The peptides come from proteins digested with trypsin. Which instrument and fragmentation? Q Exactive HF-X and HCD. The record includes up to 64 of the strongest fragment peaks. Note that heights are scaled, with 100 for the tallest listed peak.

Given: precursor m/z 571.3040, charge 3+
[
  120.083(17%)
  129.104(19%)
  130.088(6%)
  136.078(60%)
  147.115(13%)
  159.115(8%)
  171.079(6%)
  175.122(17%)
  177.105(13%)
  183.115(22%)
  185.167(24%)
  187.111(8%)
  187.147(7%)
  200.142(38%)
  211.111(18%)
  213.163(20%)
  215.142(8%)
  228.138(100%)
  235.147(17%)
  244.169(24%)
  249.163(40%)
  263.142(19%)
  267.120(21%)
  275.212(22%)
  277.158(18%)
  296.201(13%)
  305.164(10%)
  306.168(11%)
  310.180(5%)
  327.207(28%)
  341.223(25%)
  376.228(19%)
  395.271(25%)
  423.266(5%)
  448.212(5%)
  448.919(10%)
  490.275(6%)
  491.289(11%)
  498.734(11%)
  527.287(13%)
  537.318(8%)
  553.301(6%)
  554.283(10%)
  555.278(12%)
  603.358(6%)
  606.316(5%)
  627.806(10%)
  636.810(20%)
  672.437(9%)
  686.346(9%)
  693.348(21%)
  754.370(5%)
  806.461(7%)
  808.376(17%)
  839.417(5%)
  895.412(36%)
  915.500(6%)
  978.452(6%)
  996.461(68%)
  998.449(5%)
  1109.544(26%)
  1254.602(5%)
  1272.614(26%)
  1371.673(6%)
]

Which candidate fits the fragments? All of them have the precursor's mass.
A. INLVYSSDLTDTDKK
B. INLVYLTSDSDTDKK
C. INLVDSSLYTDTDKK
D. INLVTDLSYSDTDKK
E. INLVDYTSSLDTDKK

(B)

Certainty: 0.99
Ion assignments:
y1-H2O+	129.104
y1-NH3+	130.088
imm Y	136.078
y1+	147.115
int(LV-CO)	185.167
y3-NH3++	187.111
int(LT-CO)	187.147
a2+	200.142
b2-NH3+	211.111
int(LV)	213.163
int(LT)	215.142
b2+	228.138
int(VY-CO)	235.147
int(YL-CO)	249.163
int(VY)	263.142
y2+	275.212
int(YL)	277.158
int(NLV)	327.207
b3+	341.223
int(LVY)	376.228
b4-NH3+	423.266
y8++	448.212
int(NLVY)	490.275
y4+	491.289
y9++	498.734
y10++	555.278
b5+	603.358
y5+	606.316
y11-H2O++	627.806
y11++	636.810
y12++	686.346
y6+	693.348
y7+	808.376
y8+	895.412
y9-H2O+	978.452
y9+	996.461
y10+	1109.544
y11-H2O+	1254.602
y11+	1272.614
y12+	1371.673